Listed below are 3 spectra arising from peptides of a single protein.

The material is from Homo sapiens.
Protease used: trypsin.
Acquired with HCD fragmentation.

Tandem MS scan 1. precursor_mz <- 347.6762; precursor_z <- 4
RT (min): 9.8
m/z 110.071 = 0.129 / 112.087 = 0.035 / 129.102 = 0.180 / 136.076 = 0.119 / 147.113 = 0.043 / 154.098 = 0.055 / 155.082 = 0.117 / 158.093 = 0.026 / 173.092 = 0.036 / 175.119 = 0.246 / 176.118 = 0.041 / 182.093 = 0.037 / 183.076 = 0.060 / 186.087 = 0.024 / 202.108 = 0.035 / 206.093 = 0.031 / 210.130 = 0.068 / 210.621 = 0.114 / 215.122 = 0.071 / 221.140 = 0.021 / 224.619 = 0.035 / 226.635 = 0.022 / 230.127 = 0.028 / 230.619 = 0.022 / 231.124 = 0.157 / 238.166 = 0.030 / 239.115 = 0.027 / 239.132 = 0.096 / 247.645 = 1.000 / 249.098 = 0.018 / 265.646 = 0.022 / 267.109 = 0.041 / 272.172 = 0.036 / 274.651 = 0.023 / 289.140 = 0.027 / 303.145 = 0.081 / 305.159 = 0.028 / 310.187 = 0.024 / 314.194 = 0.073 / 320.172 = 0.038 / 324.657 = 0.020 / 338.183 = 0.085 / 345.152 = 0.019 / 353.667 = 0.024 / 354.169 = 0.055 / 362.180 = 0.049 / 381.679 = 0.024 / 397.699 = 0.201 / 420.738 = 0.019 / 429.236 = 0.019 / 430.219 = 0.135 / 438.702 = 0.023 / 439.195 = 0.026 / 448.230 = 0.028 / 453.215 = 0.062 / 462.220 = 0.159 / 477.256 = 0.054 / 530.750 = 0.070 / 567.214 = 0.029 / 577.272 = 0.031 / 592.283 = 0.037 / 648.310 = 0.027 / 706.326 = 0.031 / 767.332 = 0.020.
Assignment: QAKHEANDYRR
Confidence: 99%
Peak identities: imm(H) (110.071) | imm(R-NH3) (112.087) | imm(Y) (136.076) | y1-NH3 (158.093) | y1 (175.119) | b2-H2O (182.093) | b2-NH3 (183.076) | int(AN) (186.087) | b4-NH3++ (224.619) | int(HE-CO) (239.115) | y3-NH3++ (239.132) | y3++ (247.645) | int(HE-H2O) (249.098) | int(HE) (267.109) | b5-NH3++ (289.140) | y4++ (305.159) | b3-H2O (310.187) | y2-NH3 (314.194) | int(YR) (320.172) | b6-NH3++ (324.657) | y5-NH3++ (353.667) | y8+++ (354.169) | y5++ (362.180) | b7-NH3++ (381.679) | y6++ (397.699) | b8-H2O++ (438.702) | b8-NH3++ (439.195) | b4-NH3 (448.230) | y7-H2O++ (453.215) | y7++ (462.220) | y3-NH3 (477.256) | y8++ (530.750) | b5-NH3 (577.272) | y4-NH3 (592.283) | b6-NH3 (648.310) | y5-NH3 (706.326)

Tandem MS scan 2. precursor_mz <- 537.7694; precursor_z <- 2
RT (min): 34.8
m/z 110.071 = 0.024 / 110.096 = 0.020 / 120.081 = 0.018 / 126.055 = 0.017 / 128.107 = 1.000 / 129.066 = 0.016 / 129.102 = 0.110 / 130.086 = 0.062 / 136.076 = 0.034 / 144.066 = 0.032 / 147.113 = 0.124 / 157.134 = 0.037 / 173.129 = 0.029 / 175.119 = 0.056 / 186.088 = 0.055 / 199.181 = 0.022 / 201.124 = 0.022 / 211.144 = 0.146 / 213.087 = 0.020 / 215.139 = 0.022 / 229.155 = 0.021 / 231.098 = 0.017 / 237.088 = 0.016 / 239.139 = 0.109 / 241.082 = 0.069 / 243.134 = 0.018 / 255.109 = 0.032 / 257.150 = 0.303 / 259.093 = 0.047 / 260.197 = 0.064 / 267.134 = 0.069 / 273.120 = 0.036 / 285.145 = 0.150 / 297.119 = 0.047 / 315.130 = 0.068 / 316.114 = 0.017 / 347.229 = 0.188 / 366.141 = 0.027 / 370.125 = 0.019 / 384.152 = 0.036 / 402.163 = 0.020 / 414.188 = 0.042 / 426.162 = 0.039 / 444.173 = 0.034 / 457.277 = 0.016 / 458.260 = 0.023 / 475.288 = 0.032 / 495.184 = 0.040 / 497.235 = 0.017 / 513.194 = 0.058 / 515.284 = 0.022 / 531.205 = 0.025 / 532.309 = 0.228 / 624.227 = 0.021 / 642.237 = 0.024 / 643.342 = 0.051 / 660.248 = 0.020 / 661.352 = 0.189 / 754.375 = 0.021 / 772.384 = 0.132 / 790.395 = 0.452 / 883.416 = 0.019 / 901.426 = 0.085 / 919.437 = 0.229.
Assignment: [Acetyl]-LEEEGQSLK
Confidence: 99%
Peak identities: a1 (128.107) | y1-H2O (129.102) | y1-NH3 (130.086) | y1 (147.113) | int(SL-CO) (173.129) | int(GQ) (186.088) | int(SL) (201.124) | int(EE-CO) (231.098) | int(EE-H2O) (241.082) | int(GQS-H2O) (255.109) | a2 (257.150) | int(EE) (259.093) | y2 (260.197) | b2-H2O (267.134) | int(GQS) (273.120) | b2 (285.145) | int(EGQ-H2O) (297.119) | int(EGQ) (315.130) | int(EEG) (316.114) | y3 (347.229) | int(EGQS) (402.163) | b3 (414.188) | int(EEGQ) (444.173) | y4-H2O (457.277) | y4-NH3 (458.260) | y4 (475.288) | y5-NH3 (515.284) | y5 (532.309) | y6-H2O (643.342) | y6 (661.352) | y7-H2O (772.384) | y7 (790.395) | y8-H2O (901.426) | y8 (919.437)

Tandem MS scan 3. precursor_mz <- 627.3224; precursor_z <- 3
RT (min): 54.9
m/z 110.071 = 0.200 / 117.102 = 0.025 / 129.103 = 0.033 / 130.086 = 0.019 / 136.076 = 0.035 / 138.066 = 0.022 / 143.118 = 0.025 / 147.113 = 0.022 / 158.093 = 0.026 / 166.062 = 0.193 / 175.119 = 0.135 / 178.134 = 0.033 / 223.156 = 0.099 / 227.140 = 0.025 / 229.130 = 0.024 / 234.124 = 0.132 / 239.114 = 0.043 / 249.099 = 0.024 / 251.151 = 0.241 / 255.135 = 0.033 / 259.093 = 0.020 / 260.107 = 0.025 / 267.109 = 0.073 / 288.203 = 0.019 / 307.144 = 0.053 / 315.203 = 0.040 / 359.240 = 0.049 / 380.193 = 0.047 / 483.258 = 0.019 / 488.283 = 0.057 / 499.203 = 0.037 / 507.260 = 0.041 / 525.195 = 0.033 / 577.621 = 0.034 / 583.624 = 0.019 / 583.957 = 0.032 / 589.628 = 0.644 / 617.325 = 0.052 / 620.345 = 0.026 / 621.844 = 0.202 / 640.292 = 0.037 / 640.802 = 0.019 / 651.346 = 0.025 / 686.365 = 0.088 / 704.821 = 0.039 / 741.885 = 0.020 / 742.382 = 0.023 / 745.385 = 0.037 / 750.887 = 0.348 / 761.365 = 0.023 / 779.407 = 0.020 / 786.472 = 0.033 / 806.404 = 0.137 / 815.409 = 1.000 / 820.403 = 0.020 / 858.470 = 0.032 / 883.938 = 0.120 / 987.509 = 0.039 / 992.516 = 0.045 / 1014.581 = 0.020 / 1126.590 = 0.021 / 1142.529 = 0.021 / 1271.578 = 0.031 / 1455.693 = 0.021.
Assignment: IHEEEVRELQEQ[Deamidated]LAR
Confidence: 99%
Peak identities: imm(H) (110.071) | y1-NH3 (158.093) | y1 (175.119) | a2 (223.156) | y2-NH3 (229.130) | int(HE-CO) (239.114) | int(HE-H2O) (249.099) | b2 (251.151) | int(EE) (259.093) | int(HE) (267.109) | y3 (359.240) | b3 (380.193) | y4 (488.283) | int(HEEE) (525.195) | y14+++ (589.628) | y5 (617.325) | y10++ (621.844) | y11++ (686.365) | y12-H2O++ (741.885) | y12-H2O++ iso1 (742.382) | y6 (745.385) | y12++ (750.887) | b12++ (761.365) | y13-H2O++ (806.404) | y13++ (815.409) | y7 (858.470) | y14++ (883.938) | y8 (987.509) | y9-NH3 (1126.590)

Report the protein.
Glial fibrillary acidic protein (GFAP, P14136).

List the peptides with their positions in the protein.
IHEEEVRELQEQLAR (203-217), QAKHEANDYRR (277-287), LEEEGQSLK (331-339).

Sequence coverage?
Coverage: 35 of 432 residues, 8%.